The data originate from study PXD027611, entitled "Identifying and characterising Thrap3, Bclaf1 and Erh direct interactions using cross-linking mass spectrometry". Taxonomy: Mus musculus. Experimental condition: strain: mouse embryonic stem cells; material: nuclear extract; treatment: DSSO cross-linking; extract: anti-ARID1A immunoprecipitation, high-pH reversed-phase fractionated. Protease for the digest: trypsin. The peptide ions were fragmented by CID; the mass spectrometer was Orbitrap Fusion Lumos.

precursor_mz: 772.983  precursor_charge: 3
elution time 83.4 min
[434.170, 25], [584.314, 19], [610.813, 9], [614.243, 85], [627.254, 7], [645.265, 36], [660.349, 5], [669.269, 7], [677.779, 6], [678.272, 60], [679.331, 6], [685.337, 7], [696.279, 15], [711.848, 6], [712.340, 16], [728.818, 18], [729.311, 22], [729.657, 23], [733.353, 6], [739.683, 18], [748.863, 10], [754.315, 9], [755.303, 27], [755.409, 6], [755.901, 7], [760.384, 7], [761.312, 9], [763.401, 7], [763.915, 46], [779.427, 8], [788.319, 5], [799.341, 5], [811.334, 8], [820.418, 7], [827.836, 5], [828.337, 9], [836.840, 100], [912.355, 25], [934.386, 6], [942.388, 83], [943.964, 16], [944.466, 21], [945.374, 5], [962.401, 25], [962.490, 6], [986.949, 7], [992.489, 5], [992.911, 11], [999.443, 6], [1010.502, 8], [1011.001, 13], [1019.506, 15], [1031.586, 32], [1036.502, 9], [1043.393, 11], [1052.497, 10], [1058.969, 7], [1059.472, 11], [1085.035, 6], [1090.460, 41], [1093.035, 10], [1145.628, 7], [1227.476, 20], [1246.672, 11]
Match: NSMTPNPGYQPSMN[Deamidated]TSDMMGR
Posterior probability: 0.95
Calculated mass: 2315.9279 Da
Protein match: AT-rich interactive domain-containing protein 1A (Arid1a, A2BH40)
Residues: 1204-1224
Neutral mass: 2315.927 Da
Order not fixed by the main ion series: N1-M3, P5-N6, P11-S12, N14-T15, S16-R21
Marked peaks:
m/z 434.170: b4
m/z 614.243: y11++
m/z 627.254: b6-H2O
m/z 645.265: b6
m/z 669.269: y12-H2O++
m/z 678.272: y12++
m/z 696.279: y6
m/z 788.319: y14++
m/z 799.341: b8
m/z 827.836: y15-H2O++
m/z 828.337: y15-H2O++ isotope
m/z 836.840: y15++
m/z 912.355: y8
m/z 942.388: y17++
m/z 945.374: b9-NH3
m/z 962.401: b9
m/z 992.911: y18++
m/z 1043.393: y9
m/z 1090.460: b10
m/z 1227.476: y11